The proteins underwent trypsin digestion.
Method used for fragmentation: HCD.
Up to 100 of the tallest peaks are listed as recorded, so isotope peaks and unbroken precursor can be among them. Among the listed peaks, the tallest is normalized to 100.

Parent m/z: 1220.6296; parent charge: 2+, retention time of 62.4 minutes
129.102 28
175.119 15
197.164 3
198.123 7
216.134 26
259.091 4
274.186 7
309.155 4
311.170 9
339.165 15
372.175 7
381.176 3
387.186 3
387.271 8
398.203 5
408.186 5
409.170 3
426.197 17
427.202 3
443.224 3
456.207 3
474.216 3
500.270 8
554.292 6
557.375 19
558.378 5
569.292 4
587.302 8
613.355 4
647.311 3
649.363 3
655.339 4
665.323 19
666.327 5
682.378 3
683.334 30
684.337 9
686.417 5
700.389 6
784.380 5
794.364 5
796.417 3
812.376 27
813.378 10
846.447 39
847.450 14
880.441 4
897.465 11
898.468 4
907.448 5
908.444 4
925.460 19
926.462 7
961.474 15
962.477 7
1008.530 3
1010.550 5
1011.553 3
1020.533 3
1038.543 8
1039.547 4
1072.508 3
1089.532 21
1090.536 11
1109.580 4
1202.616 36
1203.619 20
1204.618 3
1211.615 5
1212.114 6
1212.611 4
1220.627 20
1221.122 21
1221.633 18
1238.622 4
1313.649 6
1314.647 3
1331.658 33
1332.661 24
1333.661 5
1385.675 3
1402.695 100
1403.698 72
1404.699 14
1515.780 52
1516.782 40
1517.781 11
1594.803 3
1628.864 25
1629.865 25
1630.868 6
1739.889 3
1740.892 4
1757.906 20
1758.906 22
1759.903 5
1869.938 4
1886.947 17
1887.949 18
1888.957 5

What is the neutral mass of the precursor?
Using (m/z − 1.00728) × 2, the mass is 2439.245 Da.

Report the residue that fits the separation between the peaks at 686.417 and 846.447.
Measured gap 160.030 versus residue mass 160.031: a match to cysteine (C) with carbamidomethylation.

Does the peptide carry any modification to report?
Yes, this peptide carries cyclisation to pyroglutamate on the N-terminus and carbamidomethylation on C15.

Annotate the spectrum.
ion	m/z
y_1 +R	175.12
y_2 +V	274.19
y_3 +I	387.27
y_5 +GL	557.38
y_6 +E	686.42
y_7 +C(+57.02)	846.45
y_8 +D	961.47
y_9 +Q	1089.53
y_10 +L	1202.62
y_11 +E	1331.66
y_12 +A	1402.70
y_13 +I	1515.78
y_14 +L	1628.86
y_15 +E	1757.91
y_16 +E	1886.95
b_3 +(-17.03)-QNL	339.17
b_4 +S	426.20
b_5 +K	554.29
b_6 +E	683.33
b_7 +E	812.38
b_8 +L	925.46
b_9 +I	1038.54
b_10 +A	1109.58
b_11 +E	1238.62
b_14 +LQD	1594.80
y_9-NH3	1072.51
y_11-H2O	1313.65
y_12-NH3	1385.68
y_15-H2O	1739.89
y_15-NH3	1740.89
b_4-H2O	408.19
b_4-NH3	409.17
b_6-H2O	665.32
b_7-H2O	794.36
b_8-H2O	907.45
b_9-H2O	1020.53
a_3	311.17
a_4	398.20
a_6	655.34
a_7	784.38
a_8	897.47
a_9	1010.55
prec-H2O++	1211.62
prec++	1220.63
int. SK-H2O	198.12
int. SK	216.13
int. EE	259.09
int. EEL	372.18
int. KEE	387.19
int. SKEE	474.22
int. KEEL	500.27
b_4 isotope	427.20
y_5 isotope	558.38
b_6-H2O isotope	666.33
b_6 isotope	684.34
b_7 isotope	813.38
y_7 isotope	847.45
a_8 isotope	898.47
b_8-H2O isotope	908.44
b_8 isotope	926.46
y_8 isotope	962.48
a_9 isotope	1011.55
b_9 isotope	1039.55
y_9 isotope	1090.54
y_10 isotope	1203.62
y_10 2nd isotope	1204.62
prec-H2O++ isotope	1212.11
prec-H2O++ 2nd isotope	1212.61
prec++ isotope	1221.12
prec++ 2nd isotope	1221.63
y_11-H2O isotope	1314.65
y_11 isotope	1332.66
y_11 2nd isotope	1333.66
y_12 isotope	1403.70
y_12 2nd isotope	1404.70
y_13 isotope	1516.78
y_13 2nd isotope	1517.78
y_14 isotope	1629.87
y_14 2nd isotope	1630.87
y_15 isotope	1758.91
y_15 2nd isotope	1759.90
y_16 isotope	1887.95
y_16 2nd isotope	1888.96

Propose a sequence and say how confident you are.
(-17.03)-QNLSKEELIAELQDC(+57.02)EGLIVR
Confidence in the match: very high, 99%